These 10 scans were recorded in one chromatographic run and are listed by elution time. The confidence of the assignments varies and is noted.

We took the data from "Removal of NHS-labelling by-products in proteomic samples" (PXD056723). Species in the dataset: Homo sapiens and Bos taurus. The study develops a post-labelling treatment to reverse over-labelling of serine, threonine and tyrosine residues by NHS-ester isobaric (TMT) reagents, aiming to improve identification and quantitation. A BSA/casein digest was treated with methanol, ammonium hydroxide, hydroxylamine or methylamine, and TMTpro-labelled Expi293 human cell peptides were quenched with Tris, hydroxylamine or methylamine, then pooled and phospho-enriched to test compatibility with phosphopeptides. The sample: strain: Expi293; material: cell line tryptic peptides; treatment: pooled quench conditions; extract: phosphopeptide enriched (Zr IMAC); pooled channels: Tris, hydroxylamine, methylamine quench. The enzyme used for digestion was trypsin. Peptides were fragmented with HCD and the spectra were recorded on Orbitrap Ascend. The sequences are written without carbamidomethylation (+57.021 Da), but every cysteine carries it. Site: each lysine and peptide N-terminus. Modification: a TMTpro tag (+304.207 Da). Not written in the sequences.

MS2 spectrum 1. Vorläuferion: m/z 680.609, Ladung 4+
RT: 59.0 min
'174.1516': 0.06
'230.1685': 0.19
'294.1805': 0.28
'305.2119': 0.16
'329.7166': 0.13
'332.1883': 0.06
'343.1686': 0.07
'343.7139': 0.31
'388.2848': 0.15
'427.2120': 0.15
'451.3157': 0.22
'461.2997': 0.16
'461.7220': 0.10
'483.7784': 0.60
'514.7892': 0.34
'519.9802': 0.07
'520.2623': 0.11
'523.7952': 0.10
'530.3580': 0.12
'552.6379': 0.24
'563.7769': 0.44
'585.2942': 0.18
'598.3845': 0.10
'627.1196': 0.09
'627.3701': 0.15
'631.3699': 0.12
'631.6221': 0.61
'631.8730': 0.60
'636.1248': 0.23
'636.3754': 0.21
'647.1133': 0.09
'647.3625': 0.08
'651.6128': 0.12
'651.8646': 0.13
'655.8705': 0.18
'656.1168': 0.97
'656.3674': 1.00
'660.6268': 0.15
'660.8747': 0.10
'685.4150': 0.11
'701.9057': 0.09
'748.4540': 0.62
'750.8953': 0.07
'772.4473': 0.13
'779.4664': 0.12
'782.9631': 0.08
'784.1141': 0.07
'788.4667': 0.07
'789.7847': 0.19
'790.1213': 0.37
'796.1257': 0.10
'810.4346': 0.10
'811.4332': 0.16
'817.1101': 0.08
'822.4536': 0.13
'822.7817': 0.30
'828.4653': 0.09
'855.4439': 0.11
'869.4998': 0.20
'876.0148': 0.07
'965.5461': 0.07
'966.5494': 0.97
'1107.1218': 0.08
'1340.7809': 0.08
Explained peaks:
* 451.3157 = y1
* 598.3845 = y2
* 685.4150 = y3
* 772.4473 = y4
* 869.4998 = y5
* 966.5494 = y6
* 483.7784 = y6++
* 748.4540 = y8++
* 343.1686 = b3++
* 585.2942 = b10+++
* 782.9631 = y9-H2O++
* 876.0148 = y11-H2O++
* 294.1805 = b3-H3PO4++
* 343.7139 = b4-H3PO4++
* 427.2120 = b5-H3PO4++
* 520.2623 = b7-H3PO4++
* 563.7769 = b8-H3PO4++
* 656.1168 = p-H3PO4++++
* 530.3580 = int(PK)
* 305.2119 = tag ion
* 656.3674 = p-H3PO4++++ isotope
Likeliest peptide: RGS[+79.9663]VS[+79.9663]SVSPKPPSSFK (uncertain); else RGS[+79.9663]VSSVS[+79.9663]PKPPSSFK (uncertain); else RGS[+79.9663]VSS[+79.9663]VSPKPPSSFK (outside chance)
The doubt is over which residue is modified.
Measured neutral mass: 2718.407 Da

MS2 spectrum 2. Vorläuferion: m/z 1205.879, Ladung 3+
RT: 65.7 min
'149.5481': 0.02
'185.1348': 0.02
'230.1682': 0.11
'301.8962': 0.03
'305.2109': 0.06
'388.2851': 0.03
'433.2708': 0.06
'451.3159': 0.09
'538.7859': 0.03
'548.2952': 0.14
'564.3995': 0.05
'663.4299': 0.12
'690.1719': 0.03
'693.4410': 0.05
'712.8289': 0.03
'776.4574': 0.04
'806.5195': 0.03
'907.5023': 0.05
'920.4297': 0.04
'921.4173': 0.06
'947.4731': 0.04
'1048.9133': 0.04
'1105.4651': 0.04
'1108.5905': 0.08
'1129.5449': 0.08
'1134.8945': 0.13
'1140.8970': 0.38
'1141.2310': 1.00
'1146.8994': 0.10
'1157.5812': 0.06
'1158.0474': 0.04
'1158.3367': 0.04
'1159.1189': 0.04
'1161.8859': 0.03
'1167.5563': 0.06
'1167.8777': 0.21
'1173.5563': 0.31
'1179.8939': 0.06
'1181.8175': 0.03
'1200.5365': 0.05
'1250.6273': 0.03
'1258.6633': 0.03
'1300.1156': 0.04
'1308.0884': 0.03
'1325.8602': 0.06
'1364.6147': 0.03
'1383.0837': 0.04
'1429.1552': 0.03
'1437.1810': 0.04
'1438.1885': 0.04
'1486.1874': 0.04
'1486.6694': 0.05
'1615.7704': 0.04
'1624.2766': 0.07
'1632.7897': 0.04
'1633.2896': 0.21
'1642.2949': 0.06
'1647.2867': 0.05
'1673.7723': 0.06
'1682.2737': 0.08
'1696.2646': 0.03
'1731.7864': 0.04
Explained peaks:
* 451.3159 = y1
* 564.3995 = y2
* 693.4410 = y3
* 806.5195 = y4
* 1325.8602 = y6
* 663.4299 = y6++
* 1129.5449 = y13++
* 433.2708 = b1
* 920.4297 = b6
* 776.4574 = y8-H2O++
* 1486.1874 = y20-H3PO4++
* 305.2109 = tag ion
Likeliest peptide: QNGSNDS[+79.9663]DRYS[+79.9663]DNEEDSKIELK (uncertain); else QNGSNDSDRY[+79.9663]S[+79.9663]DNEEDSKIELK (outside chance); else QNGSNDS[+79.9663]DRY[+79.9663]SDNEEDSKIELK (outside chance)
The doubt is over which residue is modified.
Measured neutral mass: 3614.615 Da

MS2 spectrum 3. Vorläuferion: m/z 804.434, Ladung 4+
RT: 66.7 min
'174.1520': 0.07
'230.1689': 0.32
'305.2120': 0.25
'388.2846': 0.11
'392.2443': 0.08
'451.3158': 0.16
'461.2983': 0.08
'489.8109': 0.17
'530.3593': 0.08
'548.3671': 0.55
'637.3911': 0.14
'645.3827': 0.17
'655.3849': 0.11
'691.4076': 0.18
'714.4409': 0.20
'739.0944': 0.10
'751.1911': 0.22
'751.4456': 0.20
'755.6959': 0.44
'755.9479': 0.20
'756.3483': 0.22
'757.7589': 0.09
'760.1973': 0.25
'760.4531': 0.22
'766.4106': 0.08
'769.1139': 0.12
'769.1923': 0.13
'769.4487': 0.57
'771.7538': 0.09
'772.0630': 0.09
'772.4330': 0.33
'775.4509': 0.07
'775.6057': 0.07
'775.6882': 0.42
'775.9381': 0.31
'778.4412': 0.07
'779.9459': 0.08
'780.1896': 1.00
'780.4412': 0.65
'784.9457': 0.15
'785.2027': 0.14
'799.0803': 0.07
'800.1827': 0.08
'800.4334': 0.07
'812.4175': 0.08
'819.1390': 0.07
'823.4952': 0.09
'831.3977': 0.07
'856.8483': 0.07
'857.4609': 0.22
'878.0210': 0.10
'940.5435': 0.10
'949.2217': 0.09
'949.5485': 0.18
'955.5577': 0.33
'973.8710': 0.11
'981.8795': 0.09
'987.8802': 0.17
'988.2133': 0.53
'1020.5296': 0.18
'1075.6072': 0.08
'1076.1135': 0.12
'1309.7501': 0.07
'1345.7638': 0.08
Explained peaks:
* 451.3158 = y1
* 548.3671 = y2
* 812.4175 = y4
* 392.2443 = b1
* 489.8109 = b4++
* 655.3849 = b7++
* 637.3911 = b10+++
* 530.3593 = y2-H2O
* 714.4409 = y4-H3PO4
* 779.9459 = p-H3PO4++++
* 800.1827 = p-NH3++++
* 305.2120 = tag ion
* 800.4334 = p-NH3++++ isotope
Likeliest peptide: SGPKPFSAPKPQTS[+79.9663]PS[+79.9663]PK (favoured); else SGPKPFSAPKPQT[+79.9663]SPS[+79.9663]PK (outside chance)
The doubt is over which residue is modified.
Measured neutral mass: 3213.707 Da

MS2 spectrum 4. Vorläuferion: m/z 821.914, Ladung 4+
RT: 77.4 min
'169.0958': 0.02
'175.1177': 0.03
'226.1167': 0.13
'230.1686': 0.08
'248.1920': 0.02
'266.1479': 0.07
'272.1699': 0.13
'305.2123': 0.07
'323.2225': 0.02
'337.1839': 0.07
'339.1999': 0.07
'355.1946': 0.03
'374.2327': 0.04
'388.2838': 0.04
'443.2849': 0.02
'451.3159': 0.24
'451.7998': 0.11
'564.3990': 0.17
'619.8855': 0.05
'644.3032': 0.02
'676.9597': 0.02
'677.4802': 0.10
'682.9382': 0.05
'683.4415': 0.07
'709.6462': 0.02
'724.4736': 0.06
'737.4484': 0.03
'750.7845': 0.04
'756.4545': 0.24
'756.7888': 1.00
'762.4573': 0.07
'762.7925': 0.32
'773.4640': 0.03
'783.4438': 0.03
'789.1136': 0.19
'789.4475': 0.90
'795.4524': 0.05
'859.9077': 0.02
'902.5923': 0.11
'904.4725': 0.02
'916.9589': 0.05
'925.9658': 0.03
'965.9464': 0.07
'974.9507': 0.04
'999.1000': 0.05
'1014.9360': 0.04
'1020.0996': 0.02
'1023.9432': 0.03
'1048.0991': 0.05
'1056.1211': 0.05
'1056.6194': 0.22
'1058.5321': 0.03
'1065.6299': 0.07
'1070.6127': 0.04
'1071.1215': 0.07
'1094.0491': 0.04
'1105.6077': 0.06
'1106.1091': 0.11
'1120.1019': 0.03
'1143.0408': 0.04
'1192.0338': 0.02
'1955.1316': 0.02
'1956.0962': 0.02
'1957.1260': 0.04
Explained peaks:
* 451.3159 = y1
* 564.3990 = y2
* 677.4802 = y3
* 902.5923 = y5
* 451.7998 = y5++
* 619.8855 = y9++
* 1023.9432 = b11++
* 1192.0338 = b15++
* 443.2849 = y5-NH3++
* 783.4438 = y12-H2O++
* 859.9077 = b9-H3PO4++
* 974.9507 = b11-H3PO4++
* 1014.9360 = b11-H2O++
* 1143.0408 = b15-H3PO4++
* 305.2123 = tag ion
Likeliest peptide: KRESES[+79.9663]ES[+79.9663]DETPPAAPQLIK (outside chance); else KRES[+79.9663]ES[+79.9663]ESDETPPAAPQLIK (outside chance); else KRES[+79.9663]ESES[+79.9663]DETPPAAPQLIK (outside chance); else KRESESES[+79.9663]DET[+79.9663]PPAAPQLIK (outside chance)
The doubt is over which residue is modified.
Measured neutral mass: 3283.627 Da

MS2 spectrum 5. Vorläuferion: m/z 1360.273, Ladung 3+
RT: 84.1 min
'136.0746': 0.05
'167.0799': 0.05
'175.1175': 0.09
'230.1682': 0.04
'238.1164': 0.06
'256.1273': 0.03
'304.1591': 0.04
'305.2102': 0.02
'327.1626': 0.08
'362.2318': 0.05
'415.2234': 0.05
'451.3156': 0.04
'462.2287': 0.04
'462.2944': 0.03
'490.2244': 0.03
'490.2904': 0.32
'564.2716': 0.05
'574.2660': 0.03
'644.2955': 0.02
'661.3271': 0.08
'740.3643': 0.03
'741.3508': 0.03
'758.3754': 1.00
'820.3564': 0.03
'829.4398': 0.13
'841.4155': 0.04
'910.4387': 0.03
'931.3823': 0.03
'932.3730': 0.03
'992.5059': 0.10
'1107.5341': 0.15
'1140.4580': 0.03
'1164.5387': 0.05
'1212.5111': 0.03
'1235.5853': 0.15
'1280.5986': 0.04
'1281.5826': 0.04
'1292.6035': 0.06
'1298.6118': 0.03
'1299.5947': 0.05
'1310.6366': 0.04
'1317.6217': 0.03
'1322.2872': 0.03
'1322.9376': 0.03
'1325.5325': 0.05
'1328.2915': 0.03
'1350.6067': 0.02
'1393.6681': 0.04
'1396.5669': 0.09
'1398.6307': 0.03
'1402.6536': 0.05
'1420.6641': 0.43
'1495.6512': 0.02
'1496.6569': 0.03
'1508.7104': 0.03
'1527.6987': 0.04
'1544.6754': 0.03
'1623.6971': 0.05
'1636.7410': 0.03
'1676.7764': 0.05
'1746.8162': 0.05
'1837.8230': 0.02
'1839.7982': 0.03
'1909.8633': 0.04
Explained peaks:
* 175.1175 = y1
* 304.1591 = y2
* 564.2716 = y4
* 661.3271 = y5
* 758.3754 = y6
* 1140.4580 = y9
* 1325.5325 = y11
* 1396.5669 = y12
* 1495.6512 = y13
* 1623.6971 = y15
* 362.2318 = b1
* 490.2904 = b2
* 829.4398 = b6
* 992.5059 = b7
* 1107.5341 = b8
* 1164.5387 = b9
* 1235.5853 = b10
* 1292.6035 = b11
* 1420.6641 = b12
* 1746.8162 = b16
* 1909.8633 = b17
* 644.2955 = y5-NH3
* 740.3643 = y6-H2O
* 741.3508 = y6-NH3
* 841.4155 = y7-H3PO4
* 1298.6118 = y12-H3PO4
* 1402.6536 = b12-H2O
* 462.2944 = a2
* 238.1164 = int(PSA-H2O)
* 256.1273 = int(PSA)
* 327.1626 = int(PSAA)
* 490.2244 = int(PSAAY)
* 136.0746 = imm(Y)
* 305.2102 = tag ion
* 1496.6569 = y13 isotope
Likeliest peptide: GQPGNAYDGAGQPSAAYLSMSQGAVANANST[+79.9663]PPPYER (probable); else GQPGNAYDGAGQPSAAYLSMSQGAVANANS[+79.9663]TPPPYER (outside chance)
The doubt is over which residue is modified.
Modified residues: phosphorylation on T31
Measured neutral mass: 4077.797 Da

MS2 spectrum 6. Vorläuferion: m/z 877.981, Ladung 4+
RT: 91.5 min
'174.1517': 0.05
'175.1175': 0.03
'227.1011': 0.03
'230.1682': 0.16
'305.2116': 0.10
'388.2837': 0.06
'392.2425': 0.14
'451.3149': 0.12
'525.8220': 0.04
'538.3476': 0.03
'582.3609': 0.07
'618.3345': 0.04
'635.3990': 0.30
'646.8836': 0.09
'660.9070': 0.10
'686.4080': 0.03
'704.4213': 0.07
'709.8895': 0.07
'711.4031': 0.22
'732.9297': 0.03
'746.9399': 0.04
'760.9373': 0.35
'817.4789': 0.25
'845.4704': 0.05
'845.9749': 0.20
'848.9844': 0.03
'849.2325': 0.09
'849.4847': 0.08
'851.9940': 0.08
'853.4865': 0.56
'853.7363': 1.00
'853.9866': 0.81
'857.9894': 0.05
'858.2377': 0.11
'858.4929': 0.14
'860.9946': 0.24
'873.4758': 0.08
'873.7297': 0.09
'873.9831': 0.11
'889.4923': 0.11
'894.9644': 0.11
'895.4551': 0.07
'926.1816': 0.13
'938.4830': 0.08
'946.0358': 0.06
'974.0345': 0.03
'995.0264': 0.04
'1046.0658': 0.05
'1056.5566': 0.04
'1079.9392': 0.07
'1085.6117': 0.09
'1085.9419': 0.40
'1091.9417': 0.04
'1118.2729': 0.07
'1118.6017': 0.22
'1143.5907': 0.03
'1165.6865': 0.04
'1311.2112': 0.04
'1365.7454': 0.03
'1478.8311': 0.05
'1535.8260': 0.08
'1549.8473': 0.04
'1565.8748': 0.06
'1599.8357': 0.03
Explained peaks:
* 451.3149 = y1
* 538.3476 = y2
* 635.3990 = y3
* 709.8895 = y7++
* 894.9644 = y11++
* 938.4830 = y12++
* 995.0264 = y13++
* 392.2425 = b1
* 618.3345 = b3
* 525.8220 = b4++
* 582.3609 = b5++
* 646.8836 = b6++
* 711.4031 = b7++
* 760.9373 = b8++
* 817.4789 = b9++
* 860.9946 = b10++
* 974.0345 = b12++
* 1046.0658 = b14++
* 704.4213 = y4-H3PO4
* 660.9070 = y7-H3PO4++
* 732.9297 = y9-H3PO4++
* 845.9749 = y11-H3PO4++
* 889.4923 = y12-H3PO4++
* 946.0358 = y13-H3PO4++
* 851.9940 = b10-H2O++
* 853.4865 = p-H3PO4++++
* 873.4758 = p-H2O++++
* 873.7297 = p-NH3++++
* 227.1011 = int(PE)
* 305.2116 = tag ion
* 853.7363 = p-H3PO4++++ isotope
* 853.9866 = p-H3PO4++++ 2nd isotope
* 873.9831 = p-NH3++++ isotope
Likeliest peptide: SPEKIEEVLSPEGSPSKS[+79.9663]PSK (probable); else SPEKIEEVLSPEGSPS[+79.9663]KSPSK (outside chance)
The doubt is over which residue is modified.
Modified residues: phosphorylation on S18
Measured neutral mass: 3507.895 Da

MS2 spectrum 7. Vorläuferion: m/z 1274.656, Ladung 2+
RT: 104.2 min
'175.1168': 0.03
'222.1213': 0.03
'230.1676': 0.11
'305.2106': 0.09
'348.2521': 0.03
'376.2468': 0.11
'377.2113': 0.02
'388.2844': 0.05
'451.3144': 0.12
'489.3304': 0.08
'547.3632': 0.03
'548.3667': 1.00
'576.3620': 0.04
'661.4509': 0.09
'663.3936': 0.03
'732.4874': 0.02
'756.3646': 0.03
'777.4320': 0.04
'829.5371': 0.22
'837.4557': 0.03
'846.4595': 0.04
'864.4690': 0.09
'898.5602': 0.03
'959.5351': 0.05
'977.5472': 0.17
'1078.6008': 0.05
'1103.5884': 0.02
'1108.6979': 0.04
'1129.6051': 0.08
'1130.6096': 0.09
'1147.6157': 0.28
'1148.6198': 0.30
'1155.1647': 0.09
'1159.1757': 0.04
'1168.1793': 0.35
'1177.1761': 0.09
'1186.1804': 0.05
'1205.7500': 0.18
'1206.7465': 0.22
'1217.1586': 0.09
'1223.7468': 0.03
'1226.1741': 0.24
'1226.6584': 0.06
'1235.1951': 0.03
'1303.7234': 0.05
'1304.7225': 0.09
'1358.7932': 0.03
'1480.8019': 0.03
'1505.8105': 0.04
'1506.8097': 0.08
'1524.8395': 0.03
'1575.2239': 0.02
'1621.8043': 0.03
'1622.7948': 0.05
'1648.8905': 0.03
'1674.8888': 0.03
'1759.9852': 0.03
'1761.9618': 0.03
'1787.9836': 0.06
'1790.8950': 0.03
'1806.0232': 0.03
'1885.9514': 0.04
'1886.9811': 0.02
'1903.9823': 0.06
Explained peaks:
* 451.3144 = y1
* 548.3667 = y2
* 661.4509 = y3
* 732.4874 = y4
* 829.5371 = y5
* 1303.7234 = y9
* 376.2468 = b1
* 489.3304 = b2
* 576.3620 = b3
* 663.3936 = b4
* 777.4320 = b6
* 864.4690 = b7
* 977.5472 = b8
* 1078.6008 = b9
* 898.5602 = y6-H3PO4
* 1108.6979 = y8-H3PO4
* 1205.7500 = y9-H3PO4
* 837.4557 = y13-H3PO4++
* 846.4595 = b7-H2O
* 959.5351 = b8-H2O
* 1147.6157 = b10-H3PO4
* 1621.8043 = b14-H3PO4
* 348.2521 = a1
* 305.2106 = tag ion
* 1148.6198 = b10-H3PO4 isotope
* 1206.7465 = y9-H3PO4 isotope
* 1622.7948 = b14-H3PO4 isotope
Likeliest peptide: ALSSGGSITS[+79.9663]PPLS[+79.9663]PALPK (secure)
Modified residues: phosphorylation on S10 and phosphorylation on S14
Measured neutral mass: 2547.297 Da

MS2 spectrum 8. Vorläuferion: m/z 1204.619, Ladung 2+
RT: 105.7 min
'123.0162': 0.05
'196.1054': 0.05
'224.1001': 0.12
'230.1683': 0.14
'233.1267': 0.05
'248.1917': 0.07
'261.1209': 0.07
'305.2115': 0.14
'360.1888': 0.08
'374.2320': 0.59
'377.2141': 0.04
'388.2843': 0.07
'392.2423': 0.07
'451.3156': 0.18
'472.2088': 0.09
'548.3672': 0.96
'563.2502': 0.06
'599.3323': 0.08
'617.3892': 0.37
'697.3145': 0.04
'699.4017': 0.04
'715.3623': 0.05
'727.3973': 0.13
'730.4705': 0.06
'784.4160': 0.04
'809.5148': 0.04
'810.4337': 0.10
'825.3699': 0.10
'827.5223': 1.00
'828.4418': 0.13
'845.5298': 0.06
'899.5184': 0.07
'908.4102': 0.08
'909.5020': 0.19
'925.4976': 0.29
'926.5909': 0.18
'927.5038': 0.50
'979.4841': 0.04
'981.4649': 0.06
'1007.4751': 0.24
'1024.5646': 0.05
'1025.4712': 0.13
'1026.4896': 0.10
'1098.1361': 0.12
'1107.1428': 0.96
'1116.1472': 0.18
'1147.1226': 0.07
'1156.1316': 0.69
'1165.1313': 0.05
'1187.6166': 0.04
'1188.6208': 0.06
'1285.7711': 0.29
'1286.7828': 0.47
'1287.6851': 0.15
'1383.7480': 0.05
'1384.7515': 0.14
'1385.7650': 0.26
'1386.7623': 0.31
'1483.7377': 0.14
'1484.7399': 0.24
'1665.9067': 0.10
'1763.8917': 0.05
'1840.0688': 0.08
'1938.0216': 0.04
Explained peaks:
* 451.3156 = y1
* 548.3672 = y2
* 715.3623 = y3
* 828.4418 = y4
* 925.4976 = y5
* 1024.5646 = y6
* 1383.7480 = y9
* 472.2088 = b1
* 697.3145 = b3
* 825.3699 = b4
* 1483.7377 = b10
* 617.3892 = y3-H3PO4
* 730.4705 = y4-H3PO4
* 810.4337 = y4-H2O
* 827.5223 = y5-H3PO4
* 926.5909 = y6-H3PO4
* 1285.7711 = y9-H3PO4
* 727.3973 = b4-H3PO4
* 908.4102 = b5-H2O
* 927.5038 = b6-H3PO4
* 1007.4751 = b6-H2O
* 1187.6166 = b8-H3PO4
* 1385.7650 = b10-H3PO4
* 233.1267 = int(PY-CO)
* 261.1209 = int(PY)
* 360.1888 = int(VPY)
* 305.2115 = tag ion
* 1188.6208 = b8-H3PO4 isotope
* 1386.7623 = b10-H3PO4 isotope
* 1484.7399 = b10 isotope
Likeliest peptide: S[+79.9663]PQQTVPYVVPLS[+79.9663]PK (secure)
Modified residues: phosphorylation on S1 and phosphorylation on S13
Measured neutral mass: 2407.223 Da

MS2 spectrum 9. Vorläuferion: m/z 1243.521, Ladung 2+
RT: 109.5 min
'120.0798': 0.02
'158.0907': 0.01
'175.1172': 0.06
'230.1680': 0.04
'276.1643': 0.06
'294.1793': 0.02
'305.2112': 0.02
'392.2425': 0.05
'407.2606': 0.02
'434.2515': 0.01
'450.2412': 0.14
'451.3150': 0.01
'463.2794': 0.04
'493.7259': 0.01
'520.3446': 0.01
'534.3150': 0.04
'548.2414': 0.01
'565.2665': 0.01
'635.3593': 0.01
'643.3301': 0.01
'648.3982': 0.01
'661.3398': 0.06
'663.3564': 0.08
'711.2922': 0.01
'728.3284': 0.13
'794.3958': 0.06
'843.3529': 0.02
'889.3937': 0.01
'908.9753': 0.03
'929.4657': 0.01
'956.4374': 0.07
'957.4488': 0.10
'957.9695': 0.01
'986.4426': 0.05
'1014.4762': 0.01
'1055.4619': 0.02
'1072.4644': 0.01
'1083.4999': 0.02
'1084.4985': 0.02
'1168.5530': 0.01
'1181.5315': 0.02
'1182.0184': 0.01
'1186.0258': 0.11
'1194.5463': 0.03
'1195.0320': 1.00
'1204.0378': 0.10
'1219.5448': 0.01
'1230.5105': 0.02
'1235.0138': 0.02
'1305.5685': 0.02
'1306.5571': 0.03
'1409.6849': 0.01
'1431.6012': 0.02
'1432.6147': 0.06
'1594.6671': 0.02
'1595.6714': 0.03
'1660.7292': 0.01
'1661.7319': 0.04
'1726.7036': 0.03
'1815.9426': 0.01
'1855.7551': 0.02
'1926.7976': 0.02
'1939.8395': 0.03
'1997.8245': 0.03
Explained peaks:
* 175.1172 = y1
* 450.2412 = y3
* 565.2665 = y4
* 728.3284 = y5
* 843.3529 = y6
* 956.4374 = y7
* 1305.5685 = y10
* 392.2425 = b1
* 463.2794 = b2
* 534.3150 = b3
* 663.3564 = b4
* 794.3958 = b5
* 957.4488 = b6
* 1014.4762 = b7
* 158.0907 = y1-NH3
* 548.2414 = y4-NH3
* 1431.6012 = y12-H3PO4
* 1594.6671 = y13-H3PO4
* 1083.4999 = b8-H3PO4
* 1432.6147 = b11-H3PO4
* 1660.7292 = b13-H3PO4
* 635.3593 = a4
* 929.4657 = a6
* 1235.0138 = p-NH3++
* 120.0798 = imm(F)
* 305.2112 = tag ion
* 1084.4985 = b8-H3PO4 isotope
* 1595.6714 = y13-H3PO4 isotope
Likeliest peptide: SAAEMYGS[+79.9663]SFDLDYDFQR (probable)
Modified residues: phosphorylation on S8
Measured neutral mass: 2485.027 Da

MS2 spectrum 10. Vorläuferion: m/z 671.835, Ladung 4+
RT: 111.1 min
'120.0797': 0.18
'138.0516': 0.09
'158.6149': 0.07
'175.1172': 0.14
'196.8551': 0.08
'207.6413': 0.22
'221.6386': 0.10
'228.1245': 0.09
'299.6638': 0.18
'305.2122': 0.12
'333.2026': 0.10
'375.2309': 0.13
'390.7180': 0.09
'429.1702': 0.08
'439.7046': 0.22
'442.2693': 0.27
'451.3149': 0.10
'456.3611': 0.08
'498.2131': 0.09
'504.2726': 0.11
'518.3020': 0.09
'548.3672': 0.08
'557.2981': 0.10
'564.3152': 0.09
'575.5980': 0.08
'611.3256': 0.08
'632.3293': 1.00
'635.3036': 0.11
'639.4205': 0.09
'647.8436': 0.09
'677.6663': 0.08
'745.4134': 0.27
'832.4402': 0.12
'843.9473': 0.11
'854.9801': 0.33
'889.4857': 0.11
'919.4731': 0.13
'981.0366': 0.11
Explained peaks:
* 175.1172 = y1
* 375.2309 = y3
* 504.2726 = y4
* 632.3293 = y6
* 745.4134 = y7
* 832.4402 = y8
* 919.4731 = y9
* 854.9801 = y16++
* 442.2693 = b1
* 221.6386 = b1++
* 557.2981 = y5-H2O
* 889.4857 = y17-H3PO4++
* 299.6638 = b3-H3PO4++
* 439.7046 = b5-H3PO4++
* 305.2122 = tag ion
Likeliest peptide: HSS[+79.9663]IS[+79.9663]PVRLPLNSSLGAELSR (favoured); else HS[+79.9663]SIS[+79.9663]PVRLPLNSSLGAELSR (outside chance)
The doubt is over which residue is modified.
Measured neutral mass: 2683.311 Da